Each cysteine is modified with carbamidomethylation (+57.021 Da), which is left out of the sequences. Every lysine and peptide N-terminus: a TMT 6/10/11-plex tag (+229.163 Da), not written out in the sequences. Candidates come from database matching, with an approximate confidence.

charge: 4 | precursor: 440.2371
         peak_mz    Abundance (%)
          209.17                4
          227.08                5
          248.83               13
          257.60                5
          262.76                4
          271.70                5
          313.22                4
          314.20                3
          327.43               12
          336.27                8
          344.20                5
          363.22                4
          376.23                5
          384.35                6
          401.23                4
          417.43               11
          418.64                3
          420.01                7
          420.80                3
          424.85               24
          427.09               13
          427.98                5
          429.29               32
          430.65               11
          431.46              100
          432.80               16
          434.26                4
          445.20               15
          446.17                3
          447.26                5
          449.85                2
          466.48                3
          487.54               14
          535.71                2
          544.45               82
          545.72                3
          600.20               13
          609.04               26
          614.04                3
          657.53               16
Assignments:
376.23: y(1)
447.26: y(2)
430.65: y(5)++
487.54: y(6)++
544.45: y(7)++
609.04: y(8)++
657.53: y(9)++
344.20: b(1)
445.20: b(2)
429.29: y(2)-H2O
427.09: b(2)-H2O
427.98: b(2)-H2O iso1
446.17: b(2) iso1
Possible peptides:
- NTPENLHEM(ox)AK - 0.99
Modified residues: oxidation on M9 | Chemical formula: C69[13C]8H126N18[15N]2O24S | Calculated monoisotopic mass: 1756.9184 Da | Error: +0.5 ppm | Backbone bonds with an ion: 8 of 10 | Protein match: Endoribonuclease LACTB2 (LACTB2, Q53H82) | Organism: Homo sapiens | Precursor neutral mass: 1756.919 Da

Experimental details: The sample material stems from Homo sapiens. Experimental condition: material: cell line lysate. The sample was digested using trypsin. The measurements used Orbitrap Fusion as the mass spectrometer and CID for fragmentation. Fragment tolerance: 0.5 m/z.